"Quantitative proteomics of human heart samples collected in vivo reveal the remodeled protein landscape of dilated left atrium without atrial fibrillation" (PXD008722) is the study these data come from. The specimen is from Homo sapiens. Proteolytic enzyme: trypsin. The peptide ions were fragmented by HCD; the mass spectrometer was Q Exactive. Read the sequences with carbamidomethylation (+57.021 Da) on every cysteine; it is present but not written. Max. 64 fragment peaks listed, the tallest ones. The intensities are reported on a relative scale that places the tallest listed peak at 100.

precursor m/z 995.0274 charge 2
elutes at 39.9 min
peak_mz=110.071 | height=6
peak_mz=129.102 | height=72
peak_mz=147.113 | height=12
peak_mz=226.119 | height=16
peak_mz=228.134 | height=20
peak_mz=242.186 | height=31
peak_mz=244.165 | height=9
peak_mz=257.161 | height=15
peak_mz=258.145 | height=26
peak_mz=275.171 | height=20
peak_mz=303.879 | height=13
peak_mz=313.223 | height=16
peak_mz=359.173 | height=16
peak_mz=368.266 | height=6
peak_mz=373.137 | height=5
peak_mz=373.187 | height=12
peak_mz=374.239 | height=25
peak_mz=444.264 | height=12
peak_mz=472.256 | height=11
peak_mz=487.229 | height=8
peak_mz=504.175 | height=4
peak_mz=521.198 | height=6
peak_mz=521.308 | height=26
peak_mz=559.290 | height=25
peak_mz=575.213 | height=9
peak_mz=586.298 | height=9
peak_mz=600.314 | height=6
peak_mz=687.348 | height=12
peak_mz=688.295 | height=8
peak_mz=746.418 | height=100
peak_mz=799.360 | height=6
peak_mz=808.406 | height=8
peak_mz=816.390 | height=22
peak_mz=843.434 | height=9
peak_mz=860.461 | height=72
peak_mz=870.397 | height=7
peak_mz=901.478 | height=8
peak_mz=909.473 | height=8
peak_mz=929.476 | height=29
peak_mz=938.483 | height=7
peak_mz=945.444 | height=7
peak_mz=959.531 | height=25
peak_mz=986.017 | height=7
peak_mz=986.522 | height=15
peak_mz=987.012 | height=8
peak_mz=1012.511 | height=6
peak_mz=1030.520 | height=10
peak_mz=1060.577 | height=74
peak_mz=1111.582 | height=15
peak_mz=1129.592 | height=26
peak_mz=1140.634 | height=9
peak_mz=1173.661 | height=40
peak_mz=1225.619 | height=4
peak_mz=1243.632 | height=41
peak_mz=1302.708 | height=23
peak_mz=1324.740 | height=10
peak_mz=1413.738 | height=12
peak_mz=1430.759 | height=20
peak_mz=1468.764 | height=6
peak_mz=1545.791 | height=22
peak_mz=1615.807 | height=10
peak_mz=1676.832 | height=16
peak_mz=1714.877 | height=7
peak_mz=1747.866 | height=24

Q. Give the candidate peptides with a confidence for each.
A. LKAMDQEITVNPQFVQK (almost certain, 99%)

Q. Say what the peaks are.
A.
- 129.102: y1-18
- 147.113: y1
- 226.119: int(PQ)
- 228.134: int(VQ)
- 242.186: b2
- 257.161: y2-18
- 258.145: y2-17
- 275.171: y2
- 313.223: b3
- 373.137: int(DQE)
- 373.187: int(PQF)
- 374.239: y3
- 444.264: b4
- 472.256: int(PQFV)
- 487.229: int(NPQF)
- 504.175: int(MDQE)
- 521.308: y4
- 559.290: b5
- 600.314: int(PQFVQ)
- 687.348: b6
- 746.418: y6
- 799.360: b7-17
- 808.406: b14^2+
- 816.390: b7
- 843.434: y7-17
- 860.461: y7
- 901.478: a8
- 929.476: b8
- 938.483: y16^2+
- 959.531: y8
- 986.017: precursor-18^2+
- 986.522: precursor-18^2+ 13C
- 1012.511: b9-18
- 1030.520: b9
- 1060.577: y9
- 1111.582: b10-18
- 1129.592: b10
- 1173.661: y10
- 1225.619: b11-18
- 1243.632: b11
- 1302.708: y11
- 1413.738: y12-17
- 1430.759: y12
- 1545.791: y13
- 1615.807: b14
- 1676.832: y14
- 1714.877: b15
- 1747.866: y15

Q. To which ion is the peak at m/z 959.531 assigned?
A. m/z 959.531 corresponds to y8, i.e. the last 8 residues (VNPQFVQK), charge 1+.

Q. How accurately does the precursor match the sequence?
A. The theoretical value, m/z 995.0273, yields a relative error of +0.1 ppm.

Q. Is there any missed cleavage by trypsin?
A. The enzyme failed to cut after K2, giving a count of 1.

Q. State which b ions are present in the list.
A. b2, b3, b4, b5, b6, b7, b8, b9, b10, b11, b14 and b15.